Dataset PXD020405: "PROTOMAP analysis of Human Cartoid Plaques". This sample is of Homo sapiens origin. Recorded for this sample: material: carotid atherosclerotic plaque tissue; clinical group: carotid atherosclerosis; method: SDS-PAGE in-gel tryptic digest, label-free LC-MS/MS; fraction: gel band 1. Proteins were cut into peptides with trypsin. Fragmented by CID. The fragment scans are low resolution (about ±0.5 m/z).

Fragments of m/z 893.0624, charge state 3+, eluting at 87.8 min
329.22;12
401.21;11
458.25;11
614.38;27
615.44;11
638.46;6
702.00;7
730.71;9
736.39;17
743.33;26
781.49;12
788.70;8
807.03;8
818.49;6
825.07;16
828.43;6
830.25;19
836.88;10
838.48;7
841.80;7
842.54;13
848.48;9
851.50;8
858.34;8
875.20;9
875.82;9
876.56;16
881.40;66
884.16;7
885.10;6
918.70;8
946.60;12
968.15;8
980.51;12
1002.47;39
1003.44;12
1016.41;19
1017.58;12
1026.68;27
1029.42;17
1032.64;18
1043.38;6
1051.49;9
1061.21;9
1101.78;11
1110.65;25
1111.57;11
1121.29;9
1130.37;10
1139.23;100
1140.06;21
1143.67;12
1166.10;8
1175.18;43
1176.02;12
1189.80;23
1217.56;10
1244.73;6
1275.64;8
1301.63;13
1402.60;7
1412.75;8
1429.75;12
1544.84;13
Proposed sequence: GIETPQC[Carbamidomethyl]DQSTGQC[Propionamide]VC[Carbamidomethyl]VEGVEGPR (90%)
Mass error: +2.8 ppm | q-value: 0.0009 | From protein: Laminin subunit beta-1 (LAMB1, P07942) | Observed mass: 2676.165 Da
Peak identities:
329.22;12 = y3+
401.21;11 = b4+
458.25;11 = y4+
614.38;27 = y6+
615.44;11 = y6+ iso1
638.46;6 = y11++
702.00;7 = b13++
730.71;9 = y13++
736.39;17 = unknown
743.33;26 = y7+
781.49;12 = y14++
788.70;8 = b14++
807.03;8 = unknown
818.49;6 = unknown
825.07;16 = y15++
828.43;6 = unknown
830.25;19 = unknown
836.88;10 = unknown
838.48;7 = b15++
841.80;7 = unknown
842.54;13 = y8+
848.48;9 = unknown
851.50;8 = unknown
858.34;8 = unknown
875.20;9 = unknown
875.82;9 = unknown
876.56;16 = unknown
881.40;66 = unknown
884.16;7 = unknown
885.10;6 = unknown
918.70;8 = b16++
946.60;12 = y17++
968.15;8 = b17++
980.51;12 = unknown
1002.47;39 = y9+
1003.44;12 = y9+ iso1
1016.41;19 = unknown
1017.58;12 = unknown
1026.68;27 = y18++
1029.42;17 = b9+
1032.64;18 = b18++
1043.38;6 = unknown
1051.49;9 = unknown
1061.21;9 = b19++
1101.78;11 = unknown
1110.65;25 = b20++
1111.57;11 = unknown
1121.29;9 = unknown
1130.37;10 = unknown
1139.23;100 = y20++
1140.06;21 = unknown
1143.67;12 = unknown
1166.10;8 = b21-H2O++
1175.18;43 = b21++
1176.02;12 = unknown
1189.80;23 = y21++
1217.56;10 = b11+
1244.73;6 = unknown
1275.64;8 = y11+
1301.63;13 = y23-H2O++
1402.60;7 = b13+
1412.75;8 = unknown
1429.75;12 = unknown
1544.84;13 = unknown